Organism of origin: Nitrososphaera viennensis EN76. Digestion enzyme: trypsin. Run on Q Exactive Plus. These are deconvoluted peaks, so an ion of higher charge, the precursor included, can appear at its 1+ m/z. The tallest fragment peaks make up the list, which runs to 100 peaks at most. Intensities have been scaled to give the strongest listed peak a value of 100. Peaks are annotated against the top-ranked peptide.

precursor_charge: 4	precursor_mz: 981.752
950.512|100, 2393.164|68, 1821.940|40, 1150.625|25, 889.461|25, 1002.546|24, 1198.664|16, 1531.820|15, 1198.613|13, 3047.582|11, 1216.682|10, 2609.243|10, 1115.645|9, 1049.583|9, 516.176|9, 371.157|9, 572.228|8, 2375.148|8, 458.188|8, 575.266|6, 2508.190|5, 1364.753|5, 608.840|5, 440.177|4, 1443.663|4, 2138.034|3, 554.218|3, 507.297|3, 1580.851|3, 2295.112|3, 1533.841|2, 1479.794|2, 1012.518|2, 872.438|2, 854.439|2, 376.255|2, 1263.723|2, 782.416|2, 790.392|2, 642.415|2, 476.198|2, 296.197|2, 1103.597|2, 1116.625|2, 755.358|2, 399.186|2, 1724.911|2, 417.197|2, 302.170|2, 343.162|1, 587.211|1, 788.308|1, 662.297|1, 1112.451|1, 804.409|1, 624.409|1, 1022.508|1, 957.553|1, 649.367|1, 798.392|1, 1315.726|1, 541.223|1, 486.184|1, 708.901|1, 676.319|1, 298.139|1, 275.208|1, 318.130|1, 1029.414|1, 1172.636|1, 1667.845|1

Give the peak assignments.
275.21 -> y2 +KK, 376.26 -> y3 +T, 507.30 -> y4 +M, 782.42 -> y6 +FQ, 950.51 -> y8 +PA, 1049.58 -> y9 +V, 1150.63 -> y10 +T, 1263.72 -> y11 +I, 1364.75 -> y12 +T, 1479.79 -> y13 +D, 1580.85 -> y14 +T, 1667.85 -> y15 +S, 1724.91 -> y16 +G, 1821.94 -> y17 +P, 2138.03 -> y20 +DSN, 2393.16 -> y23 +PSA, 798.39 -> y23+++, 2508.19 -> y24 +D, 2609.24 -> y25 +T, 1012.52 -> y29+++, 476.20 -> b5, 575.27 -> b6 +V, 662.30 -> b7 +S, 790.39 -> b8 +K, 889.46 -> b9 +V, 1002.55 -> b10 +I, 1115.65 -> b11 +L, 1216.68 -> b12 +T, 608.84 -> b12++, 708.90 -> b14++ +VT, 1531.82 -> b15 +D, 854.44 -> y16-NH3++, 2375.15 -> y23-H2O, 343.16 -> b4-H2O, 458.19 -> b5-H2O, 872.44 -> b9-NH3, 1198.66 -> b12-H2O, 649.37 -> b13-H2O++, 302.17 -> int TVT, 318.13 -> int TTD, 371.16 -> int DPSA, 417.20 -> int TTDV, 572.23 -> int PSADSN

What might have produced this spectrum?
ASTTDVSKVILTVTDPSADSNPGSTDTITVPAFQMTKK
Conf.: 0.99
Next best: none found

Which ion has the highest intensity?
Peak at m/z 950.512, assigned y8: the last 8 residues (PAFQMTKK), charge 1+.